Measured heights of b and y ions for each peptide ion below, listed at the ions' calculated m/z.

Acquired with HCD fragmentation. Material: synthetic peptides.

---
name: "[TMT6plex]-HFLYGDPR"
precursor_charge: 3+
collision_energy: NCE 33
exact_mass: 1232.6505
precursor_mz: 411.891
mz_array: [175.12,184.12,257.65,272.17,314.19,367.23,444.22,514.30,607.28,627.38]
intensity_array: [15,2,8,100,3,41,2,36,5,14]
ann: ["y1","b1 2+","b2 2+","y2","b3 2+","b1","y4","b2","y5","b3"]

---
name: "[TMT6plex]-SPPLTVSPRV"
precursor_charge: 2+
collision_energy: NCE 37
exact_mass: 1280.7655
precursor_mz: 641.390
mz_array: [317.20,371.24,414.26,434.77,458.27,483.29,557.34,582.85,624.39,658.39,725.44,771.47,824.51,868.53,911.54,965.58]
intensity_array: [100,10,3,9,7,47,5,17,10,9,13,3,8,12,9,44]
ann: ["b1","y3","b2","y8 2+","y4","y9 2+","y5","b9 2+","b4","y6","b5","y7","b6","y8","b7","y9"]

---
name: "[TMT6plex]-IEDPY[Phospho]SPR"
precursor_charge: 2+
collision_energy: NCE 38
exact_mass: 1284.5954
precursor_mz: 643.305
mz_array: [175.12,272.17,343.25,359.20,472.30,587.32,684.38,699.29,814.31,927.41,943.36,1014.44]
intensity_array: [8,11,11,3,12,88,3,100,4,3,3,3]
ann: ["y1","y2","b1","y3","b2","b3","b4","y5","y6","b5","y7","b6"]

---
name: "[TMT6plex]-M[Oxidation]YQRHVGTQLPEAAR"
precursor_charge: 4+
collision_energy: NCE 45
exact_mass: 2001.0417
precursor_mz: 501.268
mz_array: [159.10,175.12,246.16,272.15,317.19,321.17,373.20,377.21,412.72,446.24,481.25,521.29,530.78,540.27,543.29,559.29,609.82,656.37,668.33,673.85,824.43,942.50]
intensity_array: [2,41,6,13,40,3,2,5,12,36,20,1,3,2,100,6,3,6,2,2,5,2]
ann: ["y3 2+","y1","y2","y5 2+","y3","b5 3+","b7 3+","b1","b4 2+","y4","b5 2+","y10 2+","b6 2+","b2","y5","b7 2+","b8 2+","y6","b3","b9 2+","b4","y9"]

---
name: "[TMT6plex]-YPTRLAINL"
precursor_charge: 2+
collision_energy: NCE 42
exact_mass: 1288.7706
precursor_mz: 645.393
mz_array: [132.10,246.14,374.22,393.23,400.75,430.27,430.76,466.28,490.29,522.82,543.35,579.85,591.33,699.45,747.44,800.50,860.52,897.55,931.56]
intensity_array: [6,19,32,100,5,5,7,26,3,11,1,10,15,4,2,4,4,51,6]
ann: ["y1","y2","b4 2+","b1","y7 2+","y4","b5 2+","b6 2+","b2","b7 2+","y5","b8 2+","b3","y6","b4","y7","b5","y8","b6"]

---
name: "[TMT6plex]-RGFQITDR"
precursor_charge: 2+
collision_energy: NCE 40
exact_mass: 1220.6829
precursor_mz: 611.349
mz_array: [175.12,290.15,359.71,386.27,391.19,416.26,466.78,504.28,524.29,590.36,632.34,718.42,779.40,831.50,836.43,932.55,1047.58]
intensity_array: [100,4,12,12,4,3,3,3,18,13,3,9,3,2,17,3,31]
ann: ["y1","y2","b4 2+","b1","y3","b5 2+","b6 2+","y4","b7 2+","b3","y5","b4","y6","b5","y7","b6","b7"]

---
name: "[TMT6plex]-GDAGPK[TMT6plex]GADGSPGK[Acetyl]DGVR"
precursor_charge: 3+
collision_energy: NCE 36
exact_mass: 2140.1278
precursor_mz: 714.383
mz_array: [175.12,287.19,331.21,385.71,402.22,446.24,473.26,492.80,521.31,530.28,556.83,614.34,642.85,673.36,686.37,763.40,770.42,806.44,834.95,848.46,857.45,870.47,905.97,914.47,927.98,934.48,984.02,1029.50,1100.53,1157.55,1227.67,1371.73]
intensity_array: [23,3,93,2,40,3,8,13,7,9,8,100,7,3,29,6,13,7,9,6,4,26,34,47,2,7,8,4,2,5,1,1]
ann: ["y1","b1","y3","y7 2+","b2","y4","b3","b6 2+","b7 2+","b4","b8 2+","b9 2+","b10 2+","y6","b11 2+","b13 2+","y7","y14 2+","y15 2+","b14 2+","y8","y16 2+","b15 2+","y9","y17 2+","b16 2+","b17 2+","y10","y11","y12","b9","b11"]

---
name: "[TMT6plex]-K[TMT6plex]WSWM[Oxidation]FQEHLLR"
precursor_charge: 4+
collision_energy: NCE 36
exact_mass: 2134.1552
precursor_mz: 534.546
mz_array: [175.12,269.68,288.20,294.22,334.20,387.26,398.23,401.29,430.77,471.76,523.81,538.35,578.97,587.43,597.33,654.36,667.39,670.86,734.89,795.45,799.42,860.54,942.52,1046.62,1089.55]
intensity_array: [39,40,29,12,4,13,3,62,61,5,100,80,3,3,67,1,69,19,11,32,11,3,23,2,2]
ann: ["y1","y4 2+","y2","b1 2+","y5 2+","b2 2+","y6 2+","y3","b3 2+","y7 2+","b4 2+","y4","b9 3+","b1","b5 2+","b11 3+","y5","b6 2+","b7 2+","y6","b8 2+","b3","y7","b4","y8"]

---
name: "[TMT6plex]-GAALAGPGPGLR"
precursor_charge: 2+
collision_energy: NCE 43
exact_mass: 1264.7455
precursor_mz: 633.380
mz_array: [175.12,287.19,288.20,345.22,358.23,429.27,442.28,499.30,542.35,596.35,613.39,653.37,670.41,724.41,767.46,824.48,837.49,908.53,978.56,979.57]
intensity_array: [74,38,7,2,60,100,19,6,83,17,59,23,80,21,2,32,11,12,5,9]
ann: ["y1","b1","y2","y3","b2","b3","y4","y5","b4","y6","b5","y7","b6","y8","b7","b8","y9","y10","b10","y11"]

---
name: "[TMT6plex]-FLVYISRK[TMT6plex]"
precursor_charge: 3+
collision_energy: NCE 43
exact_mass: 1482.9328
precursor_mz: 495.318
mz_array: [310.21,376.28,377.24,448.28,490.32,497.82,554.36,554.84,589.39,619.41,732.49,752.45,865.54,895.56,952.57,994.62,1107.71]
intensity_array: [2,54,75,5,100,7,8,8,91,3,6,29,4,12,8,8,5]
ann: ["y3 2+","y1","b1","y5 2+","b2","y6 2+","y7 2+","b7 2+","b3","y3","y4","b4","b5","y5","b6","y6","y7"]

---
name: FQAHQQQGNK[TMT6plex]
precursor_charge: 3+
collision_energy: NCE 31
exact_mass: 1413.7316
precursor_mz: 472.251
mz_array: [276.13,306.65,370.68,376.28,484.23,490.32,534.79,547.34,570.31,612.29,675.40,740.35,803.46,931.52]
intensity_array: [23,4,14,36,6,39,14,100,24,6,18,16,12,5]
ann: ["b2","b5 2+","b6 2+","y1","b4","y2","y7 2+","y3","y8 2+","b5","y4","b6","y5","y6"]